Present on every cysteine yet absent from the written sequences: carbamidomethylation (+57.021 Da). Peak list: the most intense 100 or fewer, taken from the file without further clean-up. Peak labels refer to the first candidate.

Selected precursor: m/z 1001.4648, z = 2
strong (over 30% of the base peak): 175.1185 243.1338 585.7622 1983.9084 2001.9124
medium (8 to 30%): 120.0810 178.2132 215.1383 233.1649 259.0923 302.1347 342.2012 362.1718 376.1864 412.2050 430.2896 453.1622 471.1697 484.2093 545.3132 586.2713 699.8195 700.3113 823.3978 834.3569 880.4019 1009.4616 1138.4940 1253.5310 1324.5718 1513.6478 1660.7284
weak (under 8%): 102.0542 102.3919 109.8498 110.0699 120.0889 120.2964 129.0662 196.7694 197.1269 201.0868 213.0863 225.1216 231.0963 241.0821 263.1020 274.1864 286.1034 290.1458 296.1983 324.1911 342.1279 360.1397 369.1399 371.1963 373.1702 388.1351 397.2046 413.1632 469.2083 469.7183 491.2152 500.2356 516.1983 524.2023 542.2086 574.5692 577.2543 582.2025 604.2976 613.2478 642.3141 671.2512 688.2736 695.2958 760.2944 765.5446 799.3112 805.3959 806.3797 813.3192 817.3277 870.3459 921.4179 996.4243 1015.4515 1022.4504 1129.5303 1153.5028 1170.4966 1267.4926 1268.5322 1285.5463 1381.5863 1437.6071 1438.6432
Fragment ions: y1 +R at 175.1185 | y3 +VR at 430.2896 | y4 +D at 545.3132 | y6 +YD at 823.3978 | y9^2 +MTD at 585.7622 | y10 +D at 1285.5463 | y11^2 +I at 699.8195 | y12 +D at 1513.6478 | y13 +F at 1660.7284 | y14^2 +V at 880.4019 | b2 +EL at 243.1338 | b3 +V at 342.2012 | b5 +FD at 604.2976 | y6-18 at 805.3959 | y6-17 at 806.3797 | y8-17 at 1022.4504 | y9-17 at 1153.5028 | y9-17^2 at 577.2543 | y10-17 at 1268.5322 | b2-18 at 225.1216 | b3-18 at 324.1911 | b11-18 at 1324.5718 | a1 at 102.0542 | a2 at 215.1383 | prec at 2001.9124 | int VFD at 362.1718 | int FDI at 376.1864 | int FDID at 491.2152 | immonium F at 120.0810
Rank 1: ELVFDIDMTDYDDVRR (almost certain, 99%)
Mods: none | Molecular formula: C86H132N22O31S | Bond coverage: 10 of 15 | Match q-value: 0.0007 | Measured neutral mass: 2000.915 Da | Stretches of unproven order: E1-L2, M8-D10, Y11-D12, V14-R15

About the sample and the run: Cleaved with trypsin. For these measurements the instrument was Orbitrap Fusion Lumos.